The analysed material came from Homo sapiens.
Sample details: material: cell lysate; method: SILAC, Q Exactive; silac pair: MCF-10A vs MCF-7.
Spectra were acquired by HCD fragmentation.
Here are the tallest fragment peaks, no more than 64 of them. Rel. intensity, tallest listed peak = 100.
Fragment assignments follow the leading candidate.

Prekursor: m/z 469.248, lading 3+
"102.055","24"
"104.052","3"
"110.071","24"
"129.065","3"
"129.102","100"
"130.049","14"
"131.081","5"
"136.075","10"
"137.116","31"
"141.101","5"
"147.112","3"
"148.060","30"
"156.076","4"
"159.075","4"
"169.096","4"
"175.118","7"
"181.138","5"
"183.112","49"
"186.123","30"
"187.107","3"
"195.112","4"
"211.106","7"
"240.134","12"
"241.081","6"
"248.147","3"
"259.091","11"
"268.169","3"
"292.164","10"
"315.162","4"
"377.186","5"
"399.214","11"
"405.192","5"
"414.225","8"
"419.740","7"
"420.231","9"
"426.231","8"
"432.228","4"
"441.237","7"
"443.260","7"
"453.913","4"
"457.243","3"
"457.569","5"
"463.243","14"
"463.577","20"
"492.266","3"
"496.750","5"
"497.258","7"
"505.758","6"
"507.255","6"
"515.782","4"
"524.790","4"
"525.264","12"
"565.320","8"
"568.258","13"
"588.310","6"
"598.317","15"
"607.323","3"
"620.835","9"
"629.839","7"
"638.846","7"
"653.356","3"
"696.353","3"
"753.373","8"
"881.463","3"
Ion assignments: 148.060 y1, 405.192 y3, 568.258 y4, 696.353 y5, 753.373 y6, 377.186 y6 2+, 881.463 y7, 441.237 y7 2+, 505.758 y8 2+, 598.317 y10 2+, 399.214 y10 3+, 211.106 b2, 525.264 b5, 653.356 b6, 419.740 b8 2+, 565.320 b10 2+, 629.839 b11 2+, 130.049 y1-H2O, 259.091 y2-H2O, 432.228 y7-H2O 2+, 496.750 y8-H2O 2+, 638.846 y11-H2O 2+, 507.255 b5-H2O, 492.266 b9-H2O 2+, 620.835 b11-H2O 2+, 183.112 a2, 240.134 a3, 463.243 prec-H2O 3+, 186.123 GK internal, 292.164 KY internal, 315.162 GKE internal, 443.260 GKEK internal, 102.055 imm E, 136.075 imm Y, 463.577 prec-H2O 3+ iso1
Best hit: (pyro)-QVGKEKGKYKEE, 99%
Modified residues: cyclisation to pyroglutamate on the N-terminus
Molecular formula: C62H100N16O21
Calculated mass: 1404.7249 Da
Explained intensity: 58%
Cleavages seen: 9 of 11